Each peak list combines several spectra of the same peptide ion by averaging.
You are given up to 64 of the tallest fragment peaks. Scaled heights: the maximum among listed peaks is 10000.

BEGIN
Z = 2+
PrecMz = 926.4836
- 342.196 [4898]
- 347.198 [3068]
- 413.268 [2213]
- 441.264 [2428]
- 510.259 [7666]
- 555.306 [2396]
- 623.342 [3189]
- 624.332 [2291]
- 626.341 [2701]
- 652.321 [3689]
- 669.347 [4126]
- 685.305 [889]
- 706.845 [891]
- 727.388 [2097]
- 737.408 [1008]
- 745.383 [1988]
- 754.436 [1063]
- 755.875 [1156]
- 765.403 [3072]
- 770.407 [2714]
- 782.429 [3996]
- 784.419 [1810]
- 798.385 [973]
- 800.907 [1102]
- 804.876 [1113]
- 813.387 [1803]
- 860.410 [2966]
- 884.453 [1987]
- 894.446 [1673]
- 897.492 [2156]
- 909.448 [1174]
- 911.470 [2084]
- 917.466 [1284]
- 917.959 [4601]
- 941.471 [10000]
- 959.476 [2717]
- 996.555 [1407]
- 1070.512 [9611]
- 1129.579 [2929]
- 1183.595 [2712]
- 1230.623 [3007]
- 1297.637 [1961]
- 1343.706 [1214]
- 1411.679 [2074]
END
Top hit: LIDVNNLEGNFIYATR
Reliability: confident, 99%
Lower-ranked matches: none
Modifications: none
Elemental formula: C83H130N22O26
Explained peaks:
- 342.196: b3
- 347.198: y3
- 413.268: a4
- 441.264: b4
- 510.259: y4
- 555.306: b5
- 623.342: y5
- 652.321: b6-NH3
- 669.347: b6
- 754.436: a7
- 755.875: y13^2
- 765.403: b7-NH3
- 770.407: y6
- 782.429: b7
- 804.876: y14-NH3^2
- 813.387: y14^2
- 884.453: y7
- 894.446: b8-NH3
- 911.470: b8
- 917.466: precursor-H2O^2
- 917.959: precursor-NH3^2
- 941.471: y8
- 1070.512: y9
- 1183.595: y10
- 1297.637: y11
- 1411.679: y12

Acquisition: Sample source (organism): Zea mays. MS/MS fragmentation: CID.